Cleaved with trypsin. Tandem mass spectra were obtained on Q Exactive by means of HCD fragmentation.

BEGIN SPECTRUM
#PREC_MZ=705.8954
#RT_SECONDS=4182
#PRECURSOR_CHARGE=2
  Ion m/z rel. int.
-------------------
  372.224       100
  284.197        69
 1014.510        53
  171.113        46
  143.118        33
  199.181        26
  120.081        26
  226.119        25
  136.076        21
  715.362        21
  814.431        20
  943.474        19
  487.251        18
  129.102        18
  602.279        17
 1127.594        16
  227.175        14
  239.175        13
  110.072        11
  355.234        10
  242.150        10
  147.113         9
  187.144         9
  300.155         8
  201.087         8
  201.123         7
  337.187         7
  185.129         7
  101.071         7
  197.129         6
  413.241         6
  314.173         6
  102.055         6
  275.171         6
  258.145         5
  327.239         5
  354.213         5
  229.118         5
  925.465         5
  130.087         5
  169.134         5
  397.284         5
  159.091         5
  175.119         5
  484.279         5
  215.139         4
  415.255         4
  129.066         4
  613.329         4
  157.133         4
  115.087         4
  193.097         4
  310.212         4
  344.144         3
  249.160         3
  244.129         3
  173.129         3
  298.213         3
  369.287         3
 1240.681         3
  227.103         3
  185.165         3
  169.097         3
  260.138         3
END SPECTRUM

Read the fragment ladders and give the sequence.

Charge 2+ and m/z 705.8954 put the neutral mass of the precursor at 1409.776 Da.

With water plus a proton (19.018) as the starting point, the y ladder from the C-terminus reads:
y1 147.113: +128.095 = K
y2 275.171: +128.058 = Q
y3 372.224: +97.053 = P
y4 487.251: +115.027 = D
y5 602.279: +115.028 = D
y6 715.362: +113.083 = L/I
y7 814.431: +99.069 = V
y8 943.474: +129.043 = E
y9 1014.510: +71.036 = A
y10 1127.594: +113.084 = L/I
y11 1240.681: +113.087 = L/I
Difference between MH+ and the last y ion: 170.10 = a mass that would fit A + V, or G + L/I

b series | from N-terminus | start H+ (1.007):
b2 171.113: +170.106 = a mass that would fit A + V, or G + L/I
b3 284.197: +113.084 = L/I
b4 397.284: +113.087 = L/I

Result: {170.106}LLAEVLDDPQK, incomplete where a mass is shown. L is written for L/I.

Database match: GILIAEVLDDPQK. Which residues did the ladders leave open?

Gap 170.106 -> GI (170.106)
The peptide's calculated mass is 1409.777 Da.

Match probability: 99%
Annotated peaks: {"Imm-Q": 101.071, "Imm-E": 102.055, "y1-H2O": 129.102, "y1-NH3": 130.087, "a2": 143.118, "y1": 147.113, "IA-CO internal": 157.133, "b2": 171.113, "IA internal": 185.129, "IL-CO internal": 199.181, "AE internal": 201.087, "EV-CO internal": 201.123, "PQ internal": 226.119, "IL internal": 227.175, "EV internal": 229.118, "y2-NH3": 258.145, "y2": 275.171, "b3": 284.197, "LIA internal": 298.213, "AEV internal": 300.155, "IAE internal": 314.173, "LDD internal": 344.144, "y3-H2O": 354.213, "a4": 369.287, "y3": 372.224, "b4": 397.284, "IAEV internal": 413.241, "y4": 487.251, "y5": 602.279, "y6": 715.362, "y7": 814.431, "y8-H2O": 925.465, "y8": 943.474, "y9": 1014.510, "y10": 1127.594, "y11": 1240.681}